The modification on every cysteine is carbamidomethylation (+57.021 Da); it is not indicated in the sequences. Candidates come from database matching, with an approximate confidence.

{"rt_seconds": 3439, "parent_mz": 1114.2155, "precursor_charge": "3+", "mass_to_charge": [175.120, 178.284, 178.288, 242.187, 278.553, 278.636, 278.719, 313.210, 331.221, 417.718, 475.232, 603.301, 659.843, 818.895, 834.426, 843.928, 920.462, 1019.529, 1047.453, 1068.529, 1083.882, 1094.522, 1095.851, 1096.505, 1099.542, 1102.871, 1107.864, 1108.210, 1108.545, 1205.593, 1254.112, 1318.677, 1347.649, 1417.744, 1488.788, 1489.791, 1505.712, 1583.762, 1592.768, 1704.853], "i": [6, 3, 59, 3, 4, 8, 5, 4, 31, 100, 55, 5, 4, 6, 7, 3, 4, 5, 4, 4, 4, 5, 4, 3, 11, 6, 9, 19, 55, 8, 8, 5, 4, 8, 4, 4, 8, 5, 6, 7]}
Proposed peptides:
#1 RGTSVFSGQVGELVASELCTVVDDGTMVDRR | 90%
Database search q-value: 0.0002 | Measured neutral mass: 3339.625 Da | Residues whose order the peaks leave open: G2-Q9, G11-E12, S16-E17, L18-D23, G25-D29
Peak annotations:
417.718 y7²⁺
1108.545 precursor-NH3³⁺
475.232 y8²⁺
331.221 y2
1108.210 precursor-H2O³⁺
1505.712 b29²⁺
1205.593 b12
1417.744 b14
1254.112 b24²⁺
834.426 y7
1704.853 b17
1592.768 y30²⁺
175.120 y1
818.895 y14²⁺
1583.762 b30²⁺
603.301 b12²⁺
1019.529 b10
1318.677 b13
313.210 y2-H2O
1489.791 b15 isotope
1047.453 y9-NH3
1488.788 b15
659.843 b13²⁺
920.462 b9
1068.529 y19²⁺
843.928 b17-H2O²⁺

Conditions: Sample from Escherichia coli. Protease for the digest: trypsin. Acquisition details: instrument Orbitrap Fusion Lumos, fragmentation HCD.